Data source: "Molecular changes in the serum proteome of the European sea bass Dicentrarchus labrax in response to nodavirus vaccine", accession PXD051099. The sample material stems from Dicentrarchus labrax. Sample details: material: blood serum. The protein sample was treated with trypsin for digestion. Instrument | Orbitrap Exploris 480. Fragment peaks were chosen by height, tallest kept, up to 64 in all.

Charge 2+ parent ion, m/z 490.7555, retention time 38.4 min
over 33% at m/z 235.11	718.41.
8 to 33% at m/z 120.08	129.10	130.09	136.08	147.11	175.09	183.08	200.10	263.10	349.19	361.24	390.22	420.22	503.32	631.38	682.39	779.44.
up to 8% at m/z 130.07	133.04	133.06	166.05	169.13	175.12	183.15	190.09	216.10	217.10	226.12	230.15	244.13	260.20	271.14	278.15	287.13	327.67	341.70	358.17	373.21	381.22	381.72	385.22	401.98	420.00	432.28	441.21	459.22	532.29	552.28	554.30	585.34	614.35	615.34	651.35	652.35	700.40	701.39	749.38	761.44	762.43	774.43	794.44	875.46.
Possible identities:
1) DFSQAATLK (99%)
Theoretical neutral mass: 979.4975 Da; Precursor mass error: -1.0 ppm; Bond coverage: 7 of 8; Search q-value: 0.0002; Residues the ladder does not order: D1-F2
Annotated peaks:
m/z 120.08: immonium F
m/z 129.10: y1-H2O
m/z 130.09: y1-NH3
m/z 147.11: y1
m/z 200.10: int QA
m/z 216.10: int SQ
m/z 226.12: int AAT-H2O
m/z 235.11: a2
m/z 244.13: int AAT
m/z 260.20: y2
m/z 263.10: b2
m/z 271.14: int QAA
m/z 287.13: int SQA
m/z 358.17: int SQAA
m/z 361.24: y3
m/z 432.28: y4
m/z 503.32: y5
m/z 614.35: y6-NH3
m/z 631.38: y6
m/z 700.40: y7-H2O
m/z 718.41: y7